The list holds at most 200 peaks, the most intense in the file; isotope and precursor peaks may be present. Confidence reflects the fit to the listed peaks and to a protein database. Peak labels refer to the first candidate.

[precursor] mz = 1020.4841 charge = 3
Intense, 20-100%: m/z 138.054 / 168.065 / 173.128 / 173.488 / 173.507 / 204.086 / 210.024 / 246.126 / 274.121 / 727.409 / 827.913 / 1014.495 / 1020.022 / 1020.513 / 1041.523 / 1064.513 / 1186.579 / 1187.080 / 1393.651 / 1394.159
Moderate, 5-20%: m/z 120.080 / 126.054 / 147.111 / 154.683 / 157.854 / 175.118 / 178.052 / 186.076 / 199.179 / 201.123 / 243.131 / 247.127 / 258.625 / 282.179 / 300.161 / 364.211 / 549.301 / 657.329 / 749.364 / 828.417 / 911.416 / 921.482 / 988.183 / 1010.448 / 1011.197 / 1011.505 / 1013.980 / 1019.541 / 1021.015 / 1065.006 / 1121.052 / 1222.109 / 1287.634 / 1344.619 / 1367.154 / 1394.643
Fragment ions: [(175.118, "y1"), (246.126, "a2"), (247.127, "a2 13C"), (274.121, "b2"), (827.913, "y14++"), (828.417, "y14++ 13C"), (1013.980, "y18++"), (1014.495, "precursor-H2O+++"), (1041.523, "y9"), (1064.513, "y19++"), (1065.006, "y19++ 13C"), (1121.052, "y20++"), (1186.579, "y21++"), (1187.080, "y21++ 13C"), (1222.109, "y22++"), (1393.651, "y25++"), (1394.159, "y25++ 13C")]
Best match: C(+57.02)IVDEAMLTGESVPQMKEPIEDLSPDR
Match probability: 90%
Share of listed intensity explained: 38%
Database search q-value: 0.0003
Measured neutral mass: 3058.430 Da
Stretches of unproven order: C1-I2, V3-E5, G10-V13, P14-E18, P19-D26

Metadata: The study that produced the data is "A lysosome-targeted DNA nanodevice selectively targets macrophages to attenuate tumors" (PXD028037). The sample is from Mus musculus. Digest: trypsin. The spectra come from Orbitrap Fusion Lumos, and fragmentation was by HCD.